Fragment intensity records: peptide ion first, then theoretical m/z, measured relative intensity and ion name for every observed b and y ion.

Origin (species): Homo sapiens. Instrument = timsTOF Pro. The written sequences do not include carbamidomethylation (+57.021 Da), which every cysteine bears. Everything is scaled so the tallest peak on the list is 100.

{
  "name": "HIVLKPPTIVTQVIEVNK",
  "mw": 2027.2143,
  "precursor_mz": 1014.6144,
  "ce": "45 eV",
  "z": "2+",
  "mass_to_charge": [350.219, 360.224, 463.303, 489.267, 591.398, 602.351, 688.450, 829.478, 1437.831],
  "relInt": [74, 52, 30, 39, 100, 50, 53, 7, 13],
  "ann": ["b3", "y3", "b4", "y4", "b5", "y5", "b6", "y7", "y13"]
}

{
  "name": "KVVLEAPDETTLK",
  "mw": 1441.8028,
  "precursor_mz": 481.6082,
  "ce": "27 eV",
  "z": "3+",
  "mass_to_charge": [228.171, 361.245, 402.211, 440.323, 462.292, 569.366, 591.335, 640.403, 706.362, 803.415, 874.452],
  "relInt": [62, 96, 80, 72, 85, 64, 65, 100, 65, 100, 20],
  "ann": ["b2", "y3", "y7 2+", "b4", "y4", "b5", "y5", "b6", "y6", "y7", "y8"]
}

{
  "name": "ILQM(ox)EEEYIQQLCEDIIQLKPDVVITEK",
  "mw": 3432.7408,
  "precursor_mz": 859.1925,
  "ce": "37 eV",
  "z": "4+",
  "mass_to_charge": [377.203, 502.269, 631.312, 748.458, 760.355, 805.972, 870.493, 889.397, 900.504, 950.508, 1007.050, 1052.460, 1071.080, 1135.109, 1165.545, 1191.651],
  "relInt": [57, 52, 5, 40, 37, 47, 55, 82, 81, 49, 67, 100, 50, 53, 28, 49],
  "ann": ["y3", "b4", "b5", "y13 2+", "b6", "y14 2+", "y15 2+", "b7", "y8", "y16 2+", "y17 2+", "b8", "y18 2+", "y19 2+", "b9", "y20 2+"]
}

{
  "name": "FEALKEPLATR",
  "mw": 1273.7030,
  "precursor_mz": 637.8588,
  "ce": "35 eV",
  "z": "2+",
  "mass_to_charge": [277.118, 347.204, 348.155, 557.341, 589.334, 686.383, 718.377, 814.478, 927.562, 928.514, 998.599, 1127.642],
  "relInt": [78, 42, 100, 58, 24, 44, 60, 62, 47, 24, 50, 30],
  "ann": ["b2", "y3", "b3", "y5", "b5", "y6", "b6", "y7", "y8", "b8", "y9", "y10"]
}

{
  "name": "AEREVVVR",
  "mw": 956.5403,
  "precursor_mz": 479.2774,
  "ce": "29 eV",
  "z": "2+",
  "mass_to_charge": [201.087, 357.188, 472.324, 486.231, 585.299, 601.367, 684.367, 757.468, 783.436],
  "relInt": [24, 60, 48, 49, 100, 61, 44, 65, 51],
  "ann": ["b2", "b3", "y4", "b4", "b5", "y5", "b6", "y6", "b7"]
}

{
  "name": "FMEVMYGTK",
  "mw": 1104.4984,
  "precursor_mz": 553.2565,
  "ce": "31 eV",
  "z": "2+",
  "mass_to_charge": [248.160, 279.116, 305.182, 408.159, 468.245, 599.286, 698.354, 827.397, 958.437],
  "relInt": [58, 90, 82, 63, 74, 100, 73, 73, 26],
  "ann": ["y2", "b2", "y3", "b3", "y4", "y5", "y6", "y7", "y8"]
}

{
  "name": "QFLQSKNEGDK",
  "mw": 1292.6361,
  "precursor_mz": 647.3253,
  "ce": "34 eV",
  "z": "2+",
  "mass_to_charge": [276.134, 389.218, 562.247, 604.309, 846.447, 905.432, 975.489, 1018.516],
  "relInt": [31, 100, 35, 35, 47, 23, 30, 44],
  "ann": ["b2", "b3", "y5", "b5", "b7", "y8", "b8", "y9"]
}

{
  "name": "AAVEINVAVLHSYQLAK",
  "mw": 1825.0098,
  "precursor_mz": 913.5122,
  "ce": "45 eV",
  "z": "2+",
  "mass_to_charge": [371.193, 459.293, 484.277, 598.320, 697.388, 768.425, 846.447, 867.493, 959.531, 1058.599, 1129.636, 1342.748, 1455.832],
  "relInt": [99, 42, 76, 65, 39, 80, 59, 100, 23, 72, 47, 47, 63],
  "ann": ["b4", "y4", "b5", "b6", "b7", "b8", "y7", "b9", "y8", "y9", "y10", "y12", "y13"]
}

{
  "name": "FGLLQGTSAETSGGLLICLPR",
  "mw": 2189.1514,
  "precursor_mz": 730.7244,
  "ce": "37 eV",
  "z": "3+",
  "mass_to_charge": [205.097, 272.172, 318.181, 329.689, 385.256, 431.265, 545.286, 559.324, 616.345, 658.356, 658.370, 717.393, 737.390, 771.455, 804.425, 875.462, 884.539, 941.560, 998.582, 1004.505, 1085.614, 1105.552, 1249.606, 1306.627, 1315.704],
  "relInt": [62, 38, 58, 63, 67, 52, 41, 24, 54, 51, 41, 31, 32, 100, 32, 30, 27, 40, 57, 39, 11, 42, 26, 22, 15],
  "ann": ["b2", "y2", "b3", "y5 2+", "y3", "b4", "y4", "b5", "b6", "y12 2+", "y5", "b7", "y14 2+", "y6", "b8", "b9", "y7", "y8", "y9", "b10", "y10", "b11", "b13", "b14", "y12"]
}

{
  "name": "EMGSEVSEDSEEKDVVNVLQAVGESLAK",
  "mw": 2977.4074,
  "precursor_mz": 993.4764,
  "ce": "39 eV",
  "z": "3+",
  "mass_to_charge": [331.234, 534.186, 547.309, 604.330, 633.255, 703.398, 720.287, 774.436, 776.801, 826.336, 849.329, 875.870, 902.494, 932.891, 964.520, 982.425, 1015.578, 1038.968, 1114.647, 1130.071, 1173.587, 1228.690, 1287.643, 1327.758, 1359.669],
  "relInt": [68, 46, 70, 100, 54, 70, 30, 53, 39, 70, 39, 54, 96, 61, 55, 45, 70, 60, 49, 37, 71, 57, 59, 42, 34],
  "ann": ["y3", "b5", "y5", "y6", "b6", "y7", "b7", "y8", "b14 2+", "b15 2+", "b8", "b16 2+", "y9", "b17 2+", "y18 2+", "b18 2+", "y10", "b19 2+", "y11", "y21 2+", "y22 2+", "y12", "y24 2+", "y13", "y26 2+"]
}

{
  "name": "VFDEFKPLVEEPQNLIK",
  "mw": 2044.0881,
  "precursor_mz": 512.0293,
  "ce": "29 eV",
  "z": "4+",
  "mass_to_charge": [356.721, 487.324, 491.214, 615.382, 638.282, 712.435, 841.478, 842.469, 970.520, 976.514, 1075.582],
  "relInt": [100, 32, 36, 36, 27, 58, 11, 26, 22, 30, 25],
  "ann": ["y6 2+", "y4", "b4", "y5", "b5", "y6", "y7", "y14 2+", "y8", "b8", "b9"]
}

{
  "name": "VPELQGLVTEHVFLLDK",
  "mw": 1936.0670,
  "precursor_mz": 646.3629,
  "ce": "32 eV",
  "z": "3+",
  "mass_to_charge": [488.308, 624.335, 635.376, 657.377, 685.888, 725.390, 734.445, 737.419, 749.917, 781.932, 806.459, 871.504, 1000.546, 1101.594, 1200.662, 1370.768],
  "relInt": [47, 43, 52, 100, 77, 79, 34, 42, 70, 98, 54, 70, 81, 40, 20, 50],
  "ann": ["y4", "b6", "y5", "y11 2+", "y12 2+", "b13 2+", "y6", "b7", "y13 2+", "b14 2+", "y14 2+", "y7", "y8", "y9", "y10", "y12"]
}

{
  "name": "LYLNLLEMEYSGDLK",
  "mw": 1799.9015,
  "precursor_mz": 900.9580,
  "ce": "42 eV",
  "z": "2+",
  "mass_to_charge": [260.197, 277.155, 375.224, 390.239, 504.282, 519.277, 617.366, 682.341, 730.450, 811.383, 859.492, 942.424, 1071.466, 1184.550, 1297.634, 1411.677, 1524.761],
  "relInt": [51, 91, 100, 69, 18, 21, 65, 75, 73, 56, 33, 32, 38, 77, 23, 30, 38],
  "ann": ["y2", "b2", "y3", "b3", "b4", "y5", "b5", "y6", "b6", "y7", "b7", "y8", "y9", "y10", "y11", "y12", "y13"]
}